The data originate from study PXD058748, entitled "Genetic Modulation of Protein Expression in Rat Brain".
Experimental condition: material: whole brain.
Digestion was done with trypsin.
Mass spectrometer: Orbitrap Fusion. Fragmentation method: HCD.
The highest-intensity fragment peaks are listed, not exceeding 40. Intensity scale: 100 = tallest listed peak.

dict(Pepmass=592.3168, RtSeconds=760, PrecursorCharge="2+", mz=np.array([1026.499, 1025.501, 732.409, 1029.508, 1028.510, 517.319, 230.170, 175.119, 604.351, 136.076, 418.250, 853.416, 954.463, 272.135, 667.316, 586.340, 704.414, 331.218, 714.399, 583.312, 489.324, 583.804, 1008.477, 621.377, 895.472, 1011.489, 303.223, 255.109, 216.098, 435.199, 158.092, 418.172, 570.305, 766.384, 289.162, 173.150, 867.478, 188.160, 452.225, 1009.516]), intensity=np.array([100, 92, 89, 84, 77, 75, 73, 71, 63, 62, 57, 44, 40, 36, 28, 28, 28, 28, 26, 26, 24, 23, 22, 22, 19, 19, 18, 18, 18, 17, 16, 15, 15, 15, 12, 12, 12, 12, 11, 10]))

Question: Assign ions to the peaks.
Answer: 136.076 -> imm Y, 158.092 -> y1-NH3, 175.119 -> y1, 216.098 -> internal SQ, 230.170 -> cleaved tag, 272.135 -> y2-NH3, 289.162 -> y2, 303.223 -> a1, 331.218 -> b1, 418.250 -> b2, 435.199 -> y3-NH3, 452.225 -> y3, 489.324 -> a3, 517.319 -> b3, 583.312 -> prec-H2O^2, 583.804 -> prec-NH3^2, 586.340 -> b4-H2O, 604.351 -> b4, 667.316 -> y5, 704.414 -> a5, 714.399 -> b5-H2O, 732.409 -> b5, 766.384 -> y6, 853.416 -> y7, 867.478 -> a6, 895.472 -> b6, 1009.516 -> b7

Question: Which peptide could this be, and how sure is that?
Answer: (tmt)-TSVSQYNR
Certainty: firm
Close rivals: -

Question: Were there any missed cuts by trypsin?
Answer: Zero missed sites.

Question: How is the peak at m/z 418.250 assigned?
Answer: What appears at m/z 418.250 is b2, namely the first 2 residues (TS), charge 1+.

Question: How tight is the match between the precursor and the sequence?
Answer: The error is -0.5 ppm relative to the theoretical m/z of 592.3171.

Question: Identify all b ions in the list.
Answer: b1, b2, b3, b4, b5, b6 and b7.